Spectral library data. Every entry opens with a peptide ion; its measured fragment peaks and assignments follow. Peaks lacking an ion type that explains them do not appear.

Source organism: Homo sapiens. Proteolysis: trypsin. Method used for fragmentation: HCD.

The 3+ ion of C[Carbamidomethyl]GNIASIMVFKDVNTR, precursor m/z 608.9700
104.053|10 <imm. M>
120.081|100 <imm. F>
133.043|28 <a1>
175.119|43 <y1>
190.064|11 <a2>
218.059|26 <b2>
254.150|20 <int(IAS-H2O)>
272.161|12 <int(IAS)>
315.075|11 <b3-NH3>
332.102|30 <b3>
489.274|26 <y4>
555.293|12 <y9^2>
604.303|35 <y5>
732.397|26 <y6>
879.469|49 <y7>
978.538|31 <y8>
1109.573|20 <y9>
Estimated confidence: 90%